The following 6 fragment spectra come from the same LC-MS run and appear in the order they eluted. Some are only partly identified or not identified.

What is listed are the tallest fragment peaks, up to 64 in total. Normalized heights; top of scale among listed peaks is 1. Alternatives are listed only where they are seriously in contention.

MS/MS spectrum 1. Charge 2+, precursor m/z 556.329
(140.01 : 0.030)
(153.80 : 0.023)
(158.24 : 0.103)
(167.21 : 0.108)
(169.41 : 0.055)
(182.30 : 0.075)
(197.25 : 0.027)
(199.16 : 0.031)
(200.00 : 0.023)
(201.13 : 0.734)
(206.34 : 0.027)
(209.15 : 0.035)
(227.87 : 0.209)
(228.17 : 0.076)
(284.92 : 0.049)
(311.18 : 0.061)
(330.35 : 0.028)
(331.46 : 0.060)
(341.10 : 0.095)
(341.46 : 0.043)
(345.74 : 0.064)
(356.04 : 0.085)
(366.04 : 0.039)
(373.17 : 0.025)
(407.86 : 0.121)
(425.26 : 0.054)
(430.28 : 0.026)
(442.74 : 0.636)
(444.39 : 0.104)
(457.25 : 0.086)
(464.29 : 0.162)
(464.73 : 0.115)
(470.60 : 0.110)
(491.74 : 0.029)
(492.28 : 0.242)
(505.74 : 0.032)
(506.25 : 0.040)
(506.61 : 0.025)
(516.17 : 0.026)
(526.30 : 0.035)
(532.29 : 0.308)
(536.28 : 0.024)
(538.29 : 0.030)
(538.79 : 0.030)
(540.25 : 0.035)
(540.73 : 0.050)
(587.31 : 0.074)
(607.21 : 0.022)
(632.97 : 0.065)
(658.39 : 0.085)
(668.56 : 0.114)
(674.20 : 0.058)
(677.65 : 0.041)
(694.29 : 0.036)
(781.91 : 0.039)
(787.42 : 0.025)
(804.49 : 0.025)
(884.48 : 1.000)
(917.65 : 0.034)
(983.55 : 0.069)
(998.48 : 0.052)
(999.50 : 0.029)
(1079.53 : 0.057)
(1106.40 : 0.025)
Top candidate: KVPEVEAALR - 95%
Explained intensity: 34%
Protein match: 27 kDa glycoprotein (Q8T113)
Organism: Bombyx mori
Assigned peaks:
(140.01 : 0.030) unknown
(153.80 : 0.023) unknown
(158.24 : 0.103) unknown
(167.21 : 0.108) unknown
(169.41 : 0.055) unknown
(182.30 : 0.075) unknown
(197.25 : 0.027) unknown
(199.16 : 0.031) unknown
(200.00 : 0.023) unknown
(201.13 : 0.734) unknown
(206.34 : 0.027) unknown
(209.15 : 0.035) unknown
(227.87 : 0.209) unknown
(228.17 : 0.076) b2
(284.92 : 0.049) unknown
(311.18 : 0.061) unknown
(330.35 : 0.028) unknown
(331.46 : 0.060) unknown
(341.10 : 0.095) unknown
(341.46 : 0.043) unknown
(345.74 : 0.064) unknown
(356.04 : 0.085) unknown
(366.04 : 0.039) unknown
(373.17 : 0.025) unknown
(407.86 : 0.121) unknown
(425.26 : 0.054) unknown
(430.28 : 0.026) y4
(442.74 : 0.636) y8^2
(444.39 : 0.104) unknown
(457.25 : 0.086) unknown
(464.29 : 0.162) unknown
(464.73 : 0.115) unknown
(470.60 : 0.110) unknown
(491.74 : 0.029) unknown
(492.28 : 0.242) y9^2
(505.74 : 0.032) unknown
(506.25 : 0.040) unknown
(506.61 : 0.025) unknown
(516.17 : 0.026) unknown
(526.30 : 0.035) unknown
(532.29 : 0.308) unknown
(536.28 : 0.024) unknown
(538.29 : 0.030) unknown
(538.79 : 0.030) unknown
(540.25 : 0.035) unknown
(540.73 : 0.050) unknown
(587.31 : 0.074) unknown
(607.21 : 0.022) unknown
(632.97 : 0.065) unknown
(658.39 : 0.085) y6
(668.56 : 0.114) unknown
(674.20 : 0.058) unknown
(677.65 : 0.041) unknown
(694.29 : 0.036) unknown
(781.91 : 0.039) unknown
(787.42 : 0.025) unknown
(804.49 : 0.025) unknown
(884.48 : 1.000) y8
(917.65 : 0.034) unknown
(983.55 : 0.069) y9
(998.48 : 0.052) unknown
(999.50 : 0.029) unknown
(1079.53 : 0.057) unknown
(1106.40 : 0.025) unknown

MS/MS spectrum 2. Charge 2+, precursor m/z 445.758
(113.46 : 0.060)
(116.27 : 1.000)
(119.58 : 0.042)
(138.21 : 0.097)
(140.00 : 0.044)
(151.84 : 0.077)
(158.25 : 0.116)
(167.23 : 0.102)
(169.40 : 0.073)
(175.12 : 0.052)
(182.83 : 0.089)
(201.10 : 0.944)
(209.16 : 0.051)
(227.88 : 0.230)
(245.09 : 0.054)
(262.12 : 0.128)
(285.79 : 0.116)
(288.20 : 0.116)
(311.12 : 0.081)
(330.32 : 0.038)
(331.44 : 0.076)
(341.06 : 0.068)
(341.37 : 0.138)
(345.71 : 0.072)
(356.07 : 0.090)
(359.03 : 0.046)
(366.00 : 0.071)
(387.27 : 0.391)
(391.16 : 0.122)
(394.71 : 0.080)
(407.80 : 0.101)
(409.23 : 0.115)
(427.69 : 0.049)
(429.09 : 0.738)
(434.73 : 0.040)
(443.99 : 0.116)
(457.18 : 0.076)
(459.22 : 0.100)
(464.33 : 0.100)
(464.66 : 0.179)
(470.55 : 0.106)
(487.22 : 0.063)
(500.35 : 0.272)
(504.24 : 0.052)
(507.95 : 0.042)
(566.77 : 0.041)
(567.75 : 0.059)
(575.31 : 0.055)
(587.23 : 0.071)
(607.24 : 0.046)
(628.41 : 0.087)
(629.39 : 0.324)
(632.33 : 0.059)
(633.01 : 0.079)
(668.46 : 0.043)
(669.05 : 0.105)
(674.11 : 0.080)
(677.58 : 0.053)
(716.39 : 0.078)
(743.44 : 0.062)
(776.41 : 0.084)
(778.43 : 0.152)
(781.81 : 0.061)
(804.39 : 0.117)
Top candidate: FNQ(deam)IVLR - 99%
Explained intensity: 20%
Protein match: Large ribosomal subunit protein eL18 (RpL18, Q5UAS1)
Organism: Bombyx mori
Assigned peaks:
(113.46 : 0.060) unknown
(116.27 : 1.000) unknown
(119.58 : 0.042) unknown
(138.21 : 0.097) unknown
(140.00 : 0.044) unknown
(151.84 : 0.077) unknown
(158.25 : 0.116) unknown
(167.23 : 0.102) unknown
(169.40 : 0.073) unknown
(175.12 : 0.052) y1
(182.83 : 0.089) unknown
(201.10 : 0.944) unknown
(209.16 : 0.051) unknown
(227.88 : 0.230) unknown
(245.09 : 0.054) b2-17
(262.12 : 0.128) b2
(285.79 : 0.116) unknown
(288.20 : 0.116) y2
(311.12 : 0.081) unknown
(330.32 : 0.038) unknown
(331.44 : 0.076) unknown
(341.06 : 0.068) unknown
(341.37 : 0.138) unknown
(345.71 : 0.072) unknown
(356.07 : 0.090) unknown
(359.03 : 0.046) unknown
(366.00 : 0.071) unknown
(387.27 : 0.391) y3
(391.16 : 0.122) b3
(394.71 : 0.080) unknown
(407.80 : 0.101) unknown
(409.23 : 0.115) unknown
(427.69 : 0.049) unknown
(429.09 : 0.738) unknown
(434.73 : 0.040) unknown
(443.99 : 0.116) unknown
(457.18 : 0.076) unknown
(459.22 : 0.100) unknown
(464.33 : 0.100) unknown
(464.66 : 0.179) unknown
(470.55 : 0.106) unknown
(487.22 : 0.063) b4-17
(500.35 : 0.272) y4
(504.24 : 0.052) b4
(507.95 : 0.042) unknown
(566.77 : 0.041) unknown
(567.75 : 0.059) unknown
(575.31 : 0.055) unknown
(587.23 : 0.071) unknown
(607.24 : 0.046) unknown
(628.41 : 0.087) unknown
(629.39 : 0.324) y5
(632.33 : 0.059) unknown
(633.01 : 0.079) unknown
(668.46 : 0.043) unknown
(669.05 : 0.105) unknown
(674.11 : 0.080) unknown
(677.58 : 0.053) unknown
(716.39 : 0.078) b6
(743.44 : 0.062) y6
(776.41 : 0.084) unknown
(778.43 : 0.152) unknown
(781.81 : 0.061) unknown
(804.39 : 0.117) unknown

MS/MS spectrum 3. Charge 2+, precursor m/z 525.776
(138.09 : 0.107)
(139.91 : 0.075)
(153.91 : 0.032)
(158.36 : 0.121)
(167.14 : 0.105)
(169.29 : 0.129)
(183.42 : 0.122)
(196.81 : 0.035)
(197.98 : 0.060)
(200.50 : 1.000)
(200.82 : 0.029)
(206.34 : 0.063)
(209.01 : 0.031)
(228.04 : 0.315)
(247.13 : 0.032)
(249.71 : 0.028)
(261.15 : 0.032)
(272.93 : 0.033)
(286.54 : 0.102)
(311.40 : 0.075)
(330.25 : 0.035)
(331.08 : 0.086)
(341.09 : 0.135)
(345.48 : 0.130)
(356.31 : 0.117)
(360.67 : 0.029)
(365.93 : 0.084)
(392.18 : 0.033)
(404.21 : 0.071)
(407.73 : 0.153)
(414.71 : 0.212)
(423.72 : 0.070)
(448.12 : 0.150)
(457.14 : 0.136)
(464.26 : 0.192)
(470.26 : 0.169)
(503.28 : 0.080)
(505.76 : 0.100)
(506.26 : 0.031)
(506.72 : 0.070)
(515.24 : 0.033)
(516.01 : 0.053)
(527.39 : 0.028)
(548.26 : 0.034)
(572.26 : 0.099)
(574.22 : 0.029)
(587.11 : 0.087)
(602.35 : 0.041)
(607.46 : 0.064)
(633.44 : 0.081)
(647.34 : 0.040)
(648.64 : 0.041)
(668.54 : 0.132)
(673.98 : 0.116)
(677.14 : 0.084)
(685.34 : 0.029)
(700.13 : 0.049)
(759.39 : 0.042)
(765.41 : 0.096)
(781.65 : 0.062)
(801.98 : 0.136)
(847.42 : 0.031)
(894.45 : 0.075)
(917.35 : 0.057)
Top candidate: GVEYVVEAGK - 90%
Explained intensity: 8%
Protein match: Lipocalin/cytosolic fatty-acid binding domain-containing protein (A0A8R2AL08)
Organism: Bombyx mori
Assigned peaks:
(138.09 : 0.107) unknown
(139.91 : 0.075) unknown
(153.91 : 0.032) unknown
(158.36 : 0.121) unknown
(167.14 : 0.105) unknown
(169.29 : 0.129) unknown
(183.42 : 0.122) unknown
(196.81 : 0.035) unknown
(197.98 : 0.060) unknown
(200.50 : 1.000) unknown
(200.82 : 0.029) unknown
(206.34 : 0.063) unknown
(209.01 : 0.031) unknown
(228.04 : 0.315) unknown
(247.13 : 0.032) unknown
(249.71 : 0.028) unknown
(261.15 : 0.032) unknown
(272.93 : 0.033) unknown
(286.54 : 0.102) unknown
(311.40 : 0.075) unknown
(330.25 : 0.035) unknown
(331.08 : 0.086) unknown
(341.09 : 0.135) unknown
(345.48 : 0.130) unknown
(356.31 : 0.117) unknown
(360.67 : 0.029) unknown
(365.93 : 0.084) unknown
(392.18 : 0.033) unknown
(404.21 : 0.071) y4
(407.73 : 0.153) unknown
(414.71 : 0.212) unknown
(423.72 : 0.070) unknown
(448.12 : 0.150) unknown
(457.14 : 0.136) unknown
(464.26 : 0.192) unknown
(470.26 : 0.169) unknown
(503.28 : 0.080) y5
(505.76 : 0.100) unknown
(506.26 : 0.031) unknown
(506.72 : 0.070) unknown
(515.24 : 0.033) unknown
(516.01 : 0.053) unknown
(527.39 : 0.028) unknown
(548.26 : 0.034) b5
(572.26 : 0.099) unknown
(574.22 : 0.029) unknown
(587.11 : 0.087) unknown
(602.35 : 0.041) y6
(607.46 : 0.064) unknown
(633.44 : 0.081) unknown
(647.34 : 0.040) b6
(648.64 : 0.041) unknown
(668.54 : 0.132) unknown
(673.98 : 0.116) unknown
(677.14 : 0.084) unknown
(685.34 : 0.029) unknown
(700.13 : 0.049) unknown
(759.39 : 0.042) unknown
(765.41 : 0.096) y7
(781.65 : 0.062) unknown
(801.98 : 0.136) unknown
(847.42 : 0.031) b8
(894.45 : 0.075) y8
(917.35 : 0.057) unknown

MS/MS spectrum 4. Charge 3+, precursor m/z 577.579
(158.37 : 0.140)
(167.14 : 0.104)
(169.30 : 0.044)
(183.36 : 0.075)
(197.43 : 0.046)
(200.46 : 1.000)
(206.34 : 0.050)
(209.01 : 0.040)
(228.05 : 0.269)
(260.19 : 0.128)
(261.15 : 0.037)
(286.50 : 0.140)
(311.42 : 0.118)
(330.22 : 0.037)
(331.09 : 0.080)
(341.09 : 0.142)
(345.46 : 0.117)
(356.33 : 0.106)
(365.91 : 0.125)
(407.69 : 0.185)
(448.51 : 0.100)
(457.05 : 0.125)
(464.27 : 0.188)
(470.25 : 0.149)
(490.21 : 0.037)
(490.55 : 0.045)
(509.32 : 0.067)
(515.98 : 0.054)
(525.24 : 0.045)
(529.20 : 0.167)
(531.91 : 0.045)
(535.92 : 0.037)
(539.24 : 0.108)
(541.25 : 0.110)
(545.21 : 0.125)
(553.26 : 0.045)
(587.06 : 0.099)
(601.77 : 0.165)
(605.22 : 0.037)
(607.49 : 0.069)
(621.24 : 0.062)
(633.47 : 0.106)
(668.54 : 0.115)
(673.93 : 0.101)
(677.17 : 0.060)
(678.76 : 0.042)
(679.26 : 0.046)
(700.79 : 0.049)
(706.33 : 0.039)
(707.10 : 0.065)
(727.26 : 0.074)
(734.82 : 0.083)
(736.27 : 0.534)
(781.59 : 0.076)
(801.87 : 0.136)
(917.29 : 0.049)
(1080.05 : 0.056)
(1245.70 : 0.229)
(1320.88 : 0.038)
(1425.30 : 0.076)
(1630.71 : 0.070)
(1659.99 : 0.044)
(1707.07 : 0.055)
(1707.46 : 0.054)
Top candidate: N(deam)FHEPHDFTDDDIK - 70%
Assigned peaks:
(158.37 : 0.140) unknown
(167.14 : 0.104) unknown
(169.30 : 0.044) unknown
(183.36 : 0.075) unknown
(197.43 : 0.046) unknown
(200.46 : 1.000) unknown
(206.34 : 0.050) unknown
(209.01 : 0.040) unknown
(228.05 : 0.269) unknown
(260.19 : 0.128) y2
(261.15 : 0.037) unknown
(286.50 : 0.140) unknown
(311.42 : 0.118) unknown
(330.22 : 0.037) unknown
(331.09 : 0.080) unknown
(341.09 : 0.142) unknown
(345.46 : 0.117) unknown
(356.33 : 0.106) unknown
(365.91 : 0.125) unknown
(407.69 : 0.185) unknown
(448.51 : 0.100) unknown
(457.05 : 0.125) unknown
(464.27 : 0.188) unknown
(470.25 : 0.149) unknown
(490.21 : 0.037) y12^3
(490.55 : 0.045) y12^3 isotope
(509.32 : 0.067) unknown
(515.98 : 0.054) unknown
(525.24 : 0.045) unknown
(529.20 : 0.167) b4
(531.91 : 0.045) unknown
(535.92 : 0.037) unknown
(539.24 : 0.108) y13^3
(541.25 : 0.110) unknown
(545.21 : 0.125) unknown
(553.26 : 0.045) unknown
(587.06 : 0.099) unknown
(601.77 : 0.165) y10^2
(605.22 : 0.037) unknown
(607.49 : 0.069) unknown
(621.24 : 0.062) b10^2
(633.47 : 0.106) unknown
(668.54 : 0.115) unknown
(673.93 : 0.101) unknown
(677.17 : 0.060) unknown
(678.76 : 0.042) b11^2
(679.26 : 0.046) b11^2 isotope
(700.79 : 0.049) unknown
(706.33 : 0.039) y6
(707.10 : 0.065) unknown
(727.26 : 0.074) b12-18^2
(734.82 : 0.083) y12^2
(736.27 : 0.534) b12^2
(781.59 : 0.076) unknown
(801.87 : 0.136) unknown
(917.29 : 0.049) unknown
(1080.05 : 0.056) unknown
(1245.70 : 0.229) unknown
(1320.88 : 0.038) unknown
(1425.30 : 0.076) unknown
(1630.71 : 0.070) unknown
(1659.99 : 0.044) unknown
(1707.07 : 0.055) unknown
(1707.46 : 0.054) unknown

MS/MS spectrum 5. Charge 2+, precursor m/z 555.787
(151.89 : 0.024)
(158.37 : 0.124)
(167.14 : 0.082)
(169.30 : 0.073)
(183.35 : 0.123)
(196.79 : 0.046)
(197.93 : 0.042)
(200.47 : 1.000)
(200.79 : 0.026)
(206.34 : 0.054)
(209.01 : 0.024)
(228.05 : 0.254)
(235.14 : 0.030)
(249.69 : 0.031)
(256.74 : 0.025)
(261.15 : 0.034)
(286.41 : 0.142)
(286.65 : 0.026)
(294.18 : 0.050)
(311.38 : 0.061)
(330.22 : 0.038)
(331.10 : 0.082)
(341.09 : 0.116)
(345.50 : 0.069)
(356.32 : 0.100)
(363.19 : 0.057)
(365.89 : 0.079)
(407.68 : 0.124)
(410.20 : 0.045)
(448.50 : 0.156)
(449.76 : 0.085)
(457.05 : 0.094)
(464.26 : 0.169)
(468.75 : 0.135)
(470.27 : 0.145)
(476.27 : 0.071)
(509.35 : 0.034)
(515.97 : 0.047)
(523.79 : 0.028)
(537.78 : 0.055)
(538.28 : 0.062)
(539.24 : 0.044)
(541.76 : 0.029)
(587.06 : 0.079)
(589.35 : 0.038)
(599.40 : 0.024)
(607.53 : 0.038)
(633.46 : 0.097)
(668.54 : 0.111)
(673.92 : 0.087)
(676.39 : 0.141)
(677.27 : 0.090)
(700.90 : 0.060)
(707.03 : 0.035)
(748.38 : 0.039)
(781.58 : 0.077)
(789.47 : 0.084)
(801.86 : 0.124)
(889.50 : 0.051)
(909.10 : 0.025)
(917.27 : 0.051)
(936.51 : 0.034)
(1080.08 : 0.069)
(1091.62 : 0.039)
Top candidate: SSM(ox)LSLITN(deam)K - 80%
Assigned peaks:
(151.89 : 0.024) unknown
(158.37 : 0.124) unknown
(167.14 : 0.082) unknown
(169.30 : 0.073) unknown
(183.35 : 0.123) unknown
(196.79 : 0.046) unknown
(197.93 : 0.042) unknown
(200.47 : 1.000) unknown
(200.79 : 0.026) unknown
(206.34 : 0.054) unknown
(209.01 : 0.024) unknown
(228.05 : 0.254) unknown
(235.14 : 0.030) unknown
(249.69 : 0.031) unknown
(256.74 : 0.025) unknown
(261.15 : 0.034) unknown
(286.41 : 0.142) unknown
(286.65 : 0.026) unknown
(294.18 : 0.050) unknown
(311.38 : 0.061) unknown
(330.22 : 0.038) unknown
(331.10 : 0.082) unknown
(341.09 : 0.116) unknown
(345.50 : 0.069) unknown
(356.32 : 0.100) unknown
(363.19 : 0.057) y3
(365.89 : 0.079) unknown
(407.68 : 0.124) unknown
(410.20 : 0.045) unknown
(448.50 : 0.156) unknown
(449.76 : 0.085) unknown
(457.05 : 0.094) unknown
(464.26 : 0.169) unknown
(468.75 : 0.135) y8^2
(470.27 : 0.145) unknown
(476.27 : 0.071) y4
(509.35 : 0.034) unknown
(515.97 : 0.047) unknown
(523.79 : 0.028) precursor-64^2
(537.78 : 0.055) unknown
(538.28 : 0.062) unknown
(539.24 : 0.044) unknown
(541.76 : 0.029) unknown
(587.06 : 0.079) unknown
(589.35 : 0.038) y5
(599.40 : 0.024) unknown
(607.53 : 0.038) unknown
(633.46 : 0.097) unknown
(668.54 : 0.111) unknown
(673.92 : 0.087) unknown
(676.39 : 0.141) y6
(677.27 : 0.090) unknown
(700.90 : 0.060) unknown
(707.03 : 0.035) unknown
(748.38 : 0.039) b7
(781.58 : 0.077) unknown
(789.47 : 0.084) y7
(801.86 : 0.124) unknown
(889.50 : 0.051) unknown
(909.10 : 0.025) unknown
(917.27 : 0.051) unknown
(936.51 : 0.034) y8
(1080.08 : 0.069) unknown
(1091.62 : 0.039) unknown

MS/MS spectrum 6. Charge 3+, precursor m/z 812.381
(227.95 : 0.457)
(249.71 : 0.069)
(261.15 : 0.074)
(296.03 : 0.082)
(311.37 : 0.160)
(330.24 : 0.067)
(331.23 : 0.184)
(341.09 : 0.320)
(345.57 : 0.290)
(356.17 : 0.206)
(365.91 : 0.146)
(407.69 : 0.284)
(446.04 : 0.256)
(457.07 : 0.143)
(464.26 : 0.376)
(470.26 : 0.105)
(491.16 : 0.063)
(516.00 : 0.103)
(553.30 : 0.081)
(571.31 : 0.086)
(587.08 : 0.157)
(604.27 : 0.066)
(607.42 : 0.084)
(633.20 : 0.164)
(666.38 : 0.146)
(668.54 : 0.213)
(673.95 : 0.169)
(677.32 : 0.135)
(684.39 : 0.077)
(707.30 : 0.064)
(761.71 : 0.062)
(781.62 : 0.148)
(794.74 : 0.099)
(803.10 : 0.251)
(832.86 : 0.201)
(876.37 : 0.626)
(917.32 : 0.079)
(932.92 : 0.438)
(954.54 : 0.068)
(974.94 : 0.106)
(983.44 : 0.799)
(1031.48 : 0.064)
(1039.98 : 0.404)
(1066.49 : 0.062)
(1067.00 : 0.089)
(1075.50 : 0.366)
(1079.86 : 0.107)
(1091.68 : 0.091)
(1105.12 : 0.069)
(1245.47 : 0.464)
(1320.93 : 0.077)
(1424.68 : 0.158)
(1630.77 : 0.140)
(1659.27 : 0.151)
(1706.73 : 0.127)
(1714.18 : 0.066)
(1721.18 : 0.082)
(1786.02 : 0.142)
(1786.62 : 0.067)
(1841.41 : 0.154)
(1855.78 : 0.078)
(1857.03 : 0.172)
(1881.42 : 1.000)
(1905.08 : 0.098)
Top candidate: DGLALTLSNDVQ(deam)GDDGRPAYGDGK - 55% / DGLALTLSN(deam)DVQGDDGRPAYGDGK - 30%
The fragments leave the site open.
Assigned peaks for the leading candidate:
(227.95 : 0.457) unknown
(249.71 : 0.069) unknown
(261.15 : 0.074) unknown
(296.03 : 0.082) unknown
(311.37 : 0.160) unknown
(330.24 : 0.067) unknown
(331.23 : 0.184) unknown
(341.09 : 0.320) unknown
(345.57 : 0.290) unknown
(356.17 : 0.206) unknown
(365.91 : 0.146) unknown
(407.69 : 0.284) unknown
(446.04 : 0.256) unknown
(457.07 : 0.143) unknown
(464.26 : 0.376) unknown
(470.26 : 0.105) b5
(491.16 : 0.063) unknown
(516.00 : 0.103) unknown
(553.30 : 0.081) b6-18
(571.31 : 0.086) b6
(587.08 : 0.157) unknown
(604.27 : 0.066) y12^2
(607.42 : 0.084) unknown
(633.20 : 0.164) unknown
(666.38 : 0.146) b7-18
(668.54 : 0.213) unknown
(673.95 : 0.169) unknown
(677.32 : 0.135) unknown
(684.39 : 0.077) b7
(707.30 : 0.064) unknown
(761.71 : 0.062) unknown
(781.62 : 0.148) unknown
(794.74 : 0.099) unknown
(803.10 : 0.251) unknown
(832.86 : 0.201) y16^2
(876.37 : 0.626) y17^2
(917.32 : 0.079) unknown
(932.92 : 0.438) y18^2
(954.54 : 0.068) unknown
(974.94 : 0.106) unknown
(983.44 : 0.799) y19^2
(1031.48 : 0.064) unknown
(1039.98 : 0.404) y20^2
(1066.49 : 0.062) y21-18^2
(1067.00 : 0.089) y21-18^2 isotope
(1075.50 : 0.366) y21^2
(1079.86 : 0.107) unknown
(1091.68 : 0.091) unknown
(1105.12 : 0.069) unknown
(1245.47 : 0.464) unknown
(1320.93 : 0.077) unknown
(1424.68 : 0.158) unknown
(1630.77 : 0.140) unknown
(1659.27 : 0.151) unknown
(1706.73 : 0.127) unknown
(1714.18 : 0.066) unknown
(1721.18 : 0.082) unknown
(1786.02 : 0.142) unknown
(1786.62 : 0.067) unknown
(1841.41 : 0.154) unknown
(1855.78 : 0.078) unknown
(1857.03 : 0.172) unknown
(1881.42 : 1.000) unknown
(1905.08 : 0.098) unknown

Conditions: The sample is from Bombyx mori. Enzyme: trypsin. Instrument = LTQ Orbitrap.